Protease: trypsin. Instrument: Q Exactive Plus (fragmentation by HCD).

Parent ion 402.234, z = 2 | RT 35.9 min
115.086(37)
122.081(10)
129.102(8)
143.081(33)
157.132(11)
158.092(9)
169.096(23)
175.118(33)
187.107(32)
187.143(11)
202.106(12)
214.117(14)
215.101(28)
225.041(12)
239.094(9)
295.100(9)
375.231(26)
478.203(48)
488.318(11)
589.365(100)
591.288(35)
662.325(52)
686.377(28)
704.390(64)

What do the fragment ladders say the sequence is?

Precursor: m/z 402.234; charge: 2+; neutral mass: 802.453 Da.

With water plus a proton (19.018) as the starting point, the y ladder from the C-terminus reads:
y1 175.118: +156.100 = R
y3 375.231: +200.113 = possibly L/I + S, or T + V
y4 488.318: +113.087 = L/I
y5 589.365: +101.047 = T
y6 704.390: +115.025 = D
Remaining mass between the last y ion and MH+: 99.07 = V

These steps get as far as VDTL(200.113 Da)R, leaving the gaps open. Read L as L or I.

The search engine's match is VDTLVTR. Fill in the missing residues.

200.113 = VT (calculated 200.116)
The peptide's calculated mass is 802.455 Da.

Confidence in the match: high
Peak identities: y1 at 175.118, y3 at 375.231, y4 at 488.318, y5 at 589.365, y6 at 704.390, b2 at 215.101, y1-NH3 at 158.092, y6-H2O at 686.377, a2 at 187.107